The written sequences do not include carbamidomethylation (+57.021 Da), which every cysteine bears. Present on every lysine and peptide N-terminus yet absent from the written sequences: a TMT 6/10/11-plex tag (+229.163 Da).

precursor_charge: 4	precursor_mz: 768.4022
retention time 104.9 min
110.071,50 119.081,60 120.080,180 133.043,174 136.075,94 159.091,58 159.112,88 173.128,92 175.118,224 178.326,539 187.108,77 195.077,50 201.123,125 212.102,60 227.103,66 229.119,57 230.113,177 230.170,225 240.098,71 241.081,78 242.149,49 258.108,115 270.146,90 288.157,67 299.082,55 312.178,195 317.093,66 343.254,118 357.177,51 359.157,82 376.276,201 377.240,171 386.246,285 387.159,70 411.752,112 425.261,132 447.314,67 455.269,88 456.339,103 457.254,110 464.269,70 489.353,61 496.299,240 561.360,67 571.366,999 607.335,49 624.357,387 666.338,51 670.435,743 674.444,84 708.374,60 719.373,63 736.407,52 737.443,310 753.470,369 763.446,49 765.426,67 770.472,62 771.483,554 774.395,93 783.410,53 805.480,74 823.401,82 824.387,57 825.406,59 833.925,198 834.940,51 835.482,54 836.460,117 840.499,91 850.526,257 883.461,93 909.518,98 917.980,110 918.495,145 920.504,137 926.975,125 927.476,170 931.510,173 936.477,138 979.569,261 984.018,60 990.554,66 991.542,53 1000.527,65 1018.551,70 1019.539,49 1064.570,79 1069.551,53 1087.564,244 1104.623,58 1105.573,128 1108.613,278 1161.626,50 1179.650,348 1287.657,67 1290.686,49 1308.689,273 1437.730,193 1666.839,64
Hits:
#1 LLDVTCSSLSVTQEEAEELLQALHR	almost certain, 99%
Precursor error: -1.9 ppm
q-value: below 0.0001
Protein: COMM domain-containing protein 9 (COMMD9, Q9P000)
Protein's organism: Homo sapiens
Order not shown by the fragments: T12-Q13
Peak annotations:
110.071,immonium H
133.043,immonium C(cam)
159.112,internal SV-CO
173.128,internal VT-CO
175.118,y1
187.108,internal SV
201.123,internal VT
212.102,internal TQ-H2O
229.119,internal LD
230.113,internal TQ
230.170,cleaved tag
240.098,internal QE-H2O
242.149,internal LQ
258.108,internal QE
270.146,internal SSL-H2O
288.157,internal SSL
312.178,y2
343.254,b1
359.157,internal TQE
425.261,y3
456.339,b2
496.299,y4
571.366,b3
607.335,y5-NH3
624.357,y5
670.435,b4
719.373,y12 2+
737.443,y6
753.470,b5-H2O
771.483,b5
774.395,y13-H2O 2+
825.406,y14-NH3 2+
833.925,y14 2+
850.526,y7
883.461,y15 2+
926.975,y16 2+
927.476,y16 2+ isotope
931.510,b6
979.569,y8
990.554,a7
1000.527,b7-H2O
1018.551,b7
1087.564,b8-H2O
1105.573,b8
1108.613,y9
1161.626,y10-H2O
1179.650,y10
1290.686,y11-H2O
1308.689,y11
1437.730,y12
1666.839,y14

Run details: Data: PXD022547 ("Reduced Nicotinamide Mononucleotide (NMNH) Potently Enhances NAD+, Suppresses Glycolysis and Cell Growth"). This sample is of Homo sapiens origin. Sample conditions: material: cultured cells. enzyme=trypsin. Instrument and fragmentation method: Orbitrap Fusion Lumos, HCD.